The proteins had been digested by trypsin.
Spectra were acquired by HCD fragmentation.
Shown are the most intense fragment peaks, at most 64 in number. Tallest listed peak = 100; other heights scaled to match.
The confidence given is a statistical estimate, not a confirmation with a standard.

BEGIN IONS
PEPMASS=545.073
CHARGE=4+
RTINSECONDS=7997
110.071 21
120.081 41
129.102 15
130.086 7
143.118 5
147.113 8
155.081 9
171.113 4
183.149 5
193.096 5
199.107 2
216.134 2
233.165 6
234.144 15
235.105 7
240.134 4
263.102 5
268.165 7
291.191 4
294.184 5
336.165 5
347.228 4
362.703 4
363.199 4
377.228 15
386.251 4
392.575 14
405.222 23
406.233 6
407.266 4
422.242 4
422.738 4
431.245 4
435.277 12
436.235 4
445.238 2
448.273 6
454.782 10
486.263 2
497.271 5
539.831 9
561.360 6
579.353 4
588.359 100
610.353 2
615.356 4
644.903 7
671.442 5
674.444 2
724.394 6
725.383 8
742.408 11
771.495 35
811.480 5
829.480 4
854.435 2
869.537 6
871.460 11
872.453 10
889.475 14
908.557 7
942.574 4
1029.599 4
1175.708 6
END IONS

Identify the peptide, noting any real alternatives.
QKVTGLDFIPGLHPILTLSK (99%)

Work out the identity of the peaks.
| m/z | ion |
|---|---|
| 110.071 | imm H |
| 120.081 | b2-H2O^2 |
| 129.102 | y1-H2O |
| 130.086 | y1-NH3 |
| 143.118 | int. GL-CO |
| 147.113 | y1 |
| 155.081 | int. PG |
| 171.113 | int. GL |
| 216.134 | y2-H2O |
| 234.144 | y2 |
| 235.105 | int. DF-CO |
| 240.134 | b2-NH3 |
| 263.102 | int. DF |
| 268.165 | int. IPG |
| 347.228 | y3 |
| 362.703 | b7-H2O^2 |
| 386.251 | y7^2 |
| 392.575 | y11^3 |
| 405.222 | int. PGLH |
| 431.245 | y4-NH3 |
| 436.235 | b8-H2O^2 |
| 445.238 | b8^2 |
| 448.273 | y4 |
| 454.782 | y8^2 |
| 497.271 | b5-NH3 |
| 539.831 | y10^2 |
| 561.360 | y5 |
| 579.353 | y11-H2O^2 |
| 588.359 | y11^2 |
| 610.353 | b6-NH3 |
| 615.356 | int. PGLHPI |
| 644.903 | y12^2 |
| 674.444 | y6 |
| 724.394 | b7-H2O |
| 725.383 | b7-NH3 |
| 742.408 | b7 |
| 771.495 | y7 |
| 871.460 | b8-H2O |
| 872.453 | b8-NH3 |
| 889.475 | b8 |
| 908.557 | y8 |
| 1175.708 | y11 |